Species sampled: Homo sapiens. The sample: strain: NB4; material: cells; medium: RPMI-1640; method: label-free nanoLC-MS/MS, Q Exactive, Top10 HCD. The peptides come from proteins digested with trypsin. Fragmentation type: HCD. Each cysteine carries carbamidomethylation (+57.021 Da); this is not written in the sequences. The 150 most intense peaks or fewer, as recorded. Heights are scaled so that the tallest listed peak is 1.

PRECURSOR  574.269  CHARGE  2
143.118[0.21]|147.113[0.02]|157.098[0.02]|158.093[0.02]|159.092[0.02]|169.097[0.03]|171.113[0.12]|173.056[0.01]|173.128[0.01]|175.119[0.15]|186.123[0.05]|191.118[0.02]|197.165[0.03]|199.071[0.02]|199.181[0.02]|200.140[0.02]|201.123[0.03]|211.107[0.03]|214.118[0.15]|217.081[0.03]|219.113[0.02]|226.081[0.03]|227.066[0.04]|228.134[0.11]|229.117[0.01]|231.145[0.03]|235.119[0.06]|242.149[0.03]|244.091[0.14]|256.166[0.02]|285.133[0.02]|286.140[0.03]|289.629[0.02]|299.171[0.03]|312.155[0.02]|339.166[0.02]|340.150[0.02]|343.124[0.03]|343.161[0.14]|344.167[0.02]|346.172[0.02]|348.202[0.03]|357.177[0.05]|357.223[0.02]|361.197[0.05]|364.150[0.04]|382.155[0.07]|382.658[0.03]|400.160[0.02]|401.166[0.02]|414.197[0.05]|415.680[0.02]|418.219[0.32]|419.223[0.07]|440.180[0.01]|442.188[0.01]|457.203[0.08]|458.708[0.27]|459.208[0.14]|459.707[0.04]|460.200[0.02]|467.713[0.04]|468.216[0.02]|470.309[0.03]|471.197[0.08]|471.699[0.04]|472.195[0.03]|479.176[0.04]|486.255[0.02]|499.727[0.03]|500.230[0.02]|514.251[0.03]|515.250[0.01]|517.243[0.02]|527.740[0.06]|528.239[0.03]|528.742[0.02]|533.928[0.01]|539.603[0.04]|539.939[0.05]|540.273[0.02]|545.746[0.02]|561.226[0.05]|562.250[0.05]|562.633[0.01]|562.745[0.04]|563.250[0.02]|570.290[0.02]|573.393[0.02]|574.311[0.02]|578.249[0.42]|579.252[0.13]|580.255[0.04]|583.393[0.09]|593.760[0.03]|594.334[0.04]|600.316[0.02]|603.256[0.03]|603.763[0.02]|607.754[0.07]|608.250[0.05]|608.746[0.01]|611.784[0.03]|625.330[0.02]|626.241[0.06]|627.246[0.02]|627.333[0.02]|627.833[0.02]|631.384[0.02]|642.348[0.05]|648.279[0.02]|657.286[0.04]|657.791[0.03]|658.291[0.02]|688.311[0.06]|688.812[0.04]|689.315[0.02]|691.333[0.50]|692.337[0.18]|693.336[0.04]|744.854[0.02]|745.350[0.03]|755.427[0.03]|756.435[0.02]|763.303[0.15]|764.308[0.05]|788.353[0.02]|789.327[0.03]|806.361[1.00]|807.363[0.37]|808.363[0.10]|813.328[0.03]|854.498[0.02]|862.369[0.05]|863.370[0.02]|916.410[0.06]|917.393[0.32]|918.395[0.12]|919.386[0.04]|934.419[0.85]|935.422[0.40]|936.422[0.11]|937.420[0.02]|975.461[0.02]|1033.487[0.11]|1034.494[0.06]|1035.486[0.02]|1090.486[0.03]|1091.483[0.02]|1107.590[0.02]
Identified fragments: 175.119 y1 +R, 361.197 y2 +W, 418.219 y3 +G, 578.249 y4 +C, 289.629 y4++, 691.333 y5 +L, 346.172 y5++, 806.361 y6 +D, 934.419 y7 +Q, 467.713 y7++, 1033.487 y8 +V, 517.243 y8++, 214.118 b2 +[+43.0058]-AV, 457.203 b4 +QD, 570.290 b5 +L, 158.093 y1-NH3, 561.226 y4-NH3, 788.353 y6-H2O, 789.327 y6-NH3, 916.410 y7-H2O, 917.393 y7-NH3, 458.708 y7-H2O++, 440.180 b4-NH3, 186.123 a2, 200.140 int(VQ-CO), 201.123 int(DL-CO), 228.134 int(VQ), 229.117 int(DL), 244.091 int(QD), 343.161 int(VQD), 357.177 int(QDL), 159.092 W immonium, 344.167 int(VQD) iso1, 419.223 y3 iso1, 459.208 y7-H2O++ iso1, 459.707 y7-H2O++ iso2, 468.216 y7++ iso1, 579.252 y4 iso1, 580.255 y4 iso2, 692.337 y5 iso1, 693.336 y5 iso2, 807.363 y6 iso1, 808.363 y6 iso2, 918.395 y7-NH3 iso1, 935.422 y7 iso1, 936.422 y7 iso2, 937.420 y7 iso3, 1034.494 y8 iso1
ID: [+43.0058]-AVQDLCGWR (almost certain)
Modified residues: carbamylation on the N-terminus
Calculated mass: 1146.5240 Da
Share of listed intensity explained: 67%
Protein match: Protein RCC2 (RCC2, Q9P258)
Organism: Homo sapiens
Neutral mass: 1146.523 Da
Residues the ladder does not order: none